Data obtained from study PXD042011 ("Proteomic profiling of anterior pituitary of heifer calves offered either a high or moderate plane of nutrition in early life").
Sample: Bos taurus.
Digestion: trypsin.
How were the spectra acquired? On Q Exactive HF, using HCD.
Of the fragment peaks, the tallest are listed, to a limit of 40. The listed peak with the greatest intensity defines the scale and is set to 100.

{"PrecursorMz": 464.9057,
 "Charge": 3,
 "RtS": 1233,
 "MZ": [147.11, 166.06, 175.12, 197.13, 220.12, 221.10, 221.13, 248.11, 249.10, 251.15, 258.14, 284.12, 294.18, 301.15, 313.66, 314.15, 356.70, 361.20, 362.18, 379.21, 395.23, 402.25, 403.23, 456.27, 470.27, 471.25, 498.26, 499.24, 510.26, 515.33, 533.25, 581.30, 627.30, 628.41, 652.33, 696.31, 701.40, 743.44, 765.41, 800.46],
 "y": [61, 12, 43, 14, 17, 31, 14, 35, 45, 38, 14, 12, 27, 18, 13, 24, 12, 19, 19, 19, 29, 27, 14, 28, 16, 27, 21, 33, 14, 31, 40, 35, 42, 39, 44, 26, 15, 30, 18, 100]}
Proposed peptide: (-17.03)-QGHINYVQSVHK (probable, 90%)
Calculated monoisotopic mass: 1391.6946 Da
Explained intensity: 16%
Bond coverage: 4 of 11
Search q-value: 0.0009
Protein: FRAS1-related extracellular matrix protein 2 (FREM2, F1MFH3)
Location: 1143-1154
Protein's organism: Bos taurus
Neutral mass: 1391.695 Da
Stretches of unproven order: Q1-N5, V7-Q8, S9-H11
Fragment matches: 147.11 y1, 470.27 y4, 533.25 b5, 581.30 y5-NH3, 696.31 b6